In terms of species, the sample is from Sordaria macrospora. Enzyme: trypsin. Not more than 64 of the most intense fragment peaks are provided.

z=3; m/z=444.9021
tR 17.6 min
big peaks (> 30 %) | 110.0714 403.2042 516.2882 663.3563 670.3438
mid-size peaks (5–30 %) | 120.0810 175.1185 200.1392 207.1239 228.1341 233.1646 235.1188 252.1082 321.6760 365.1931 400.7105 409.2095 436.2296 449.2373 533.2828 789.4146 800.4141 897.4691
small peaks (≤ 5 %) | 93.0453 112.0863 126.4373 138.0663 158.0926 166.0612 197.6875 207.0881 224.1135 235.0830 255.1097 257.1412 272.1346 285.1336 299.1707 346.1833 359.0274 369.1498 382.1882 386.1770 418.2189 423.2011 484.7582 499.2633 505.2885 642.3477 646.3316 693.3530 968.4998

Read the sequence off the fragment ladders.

The 3+ precursor at m/z 444.9021 corresponds to a neutral mass of 1331.684 Da.

y series, C-terminal residue first, counted from water plus a proton (19.018):
y1 175.1185: +156.1007 = R
y3 346.1833: +171.0648 = maybe G + N; order not shown
y4 403.2042: +57.0209 = G
y5 516.2882: +113.0840 = L/I
y6 663.3563: +147.0681 = F
y7 800.4141: +137.0578 = H
y8 897.4691: +97.0550 = P
y9 968.4998: +71.0307 = A
How far from the last y ion to MH+? 364.19 = a stretch that the mass alone does not identify

b series (read from the N-terminus; start 1.007, a proton):
b2 252.1082: +251.1009 = maybe H + N; order not shown
b3 365.1931: +113.0849 = L/I
b4 436.2296: +71.0365 = A
b5 533.2828: +97.0532 = P
b6 670.3438: +137.0610 = H

Putting the steps together: (251.1009 Da)LAPHFLG(171.0648 Da)R. This is not a full sequence. Leu and Ile weigh the same, so both are written L.

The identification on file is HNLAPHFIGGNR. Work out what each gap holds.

Gap 251.1009 -> HN (251.102)
Gap 171.0648 -> GN (171.064)
Whole peptide: calculated 1331.685 Da, measured 1331.684.

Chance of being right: 99%
Annotated peaks: 175.1185 = y1; 346.1833 = y3; 403.2042 = y4; 516.2882 = y5; 663.3563 = y6; 800.4141 = y7; 400.7105 = y7^2+; 897.4691 = y8; 449.2373 = y8^2+; 968.4998 = y9; 484.7582 = y9^2+; 252.1082 = b2; 365.1931 = b3; 436.2296 = b4; 533.2828 = b5; 670.3438 = b6; 409.2095 = b7^2+; 158.0926 = y1-NH3; 272.1346 = y2-NH3; 386.1770 = y4-NH3; 499.2633 = y5-NH3; 646.3316 = y6-NH3; 235.0830 = b2-NH3; 418.2189 = b4-H2O; 224.1135 = a2; 505.2885 = a5; 642.3477 = a6; 200.1392 = internal NL-CO; 207.1239 = internal PH-CO; 228.1341 = internal NL; 235.1188 = internal PH; 257.1412 = internal HF-CO; 285.1336 = internal HF; 299.1707 = internal NLA; 382.1882 = internal PHF; 110.0714 = H immonium; 112.0863 = R-NH3 immonium; 120.0810 = F immonium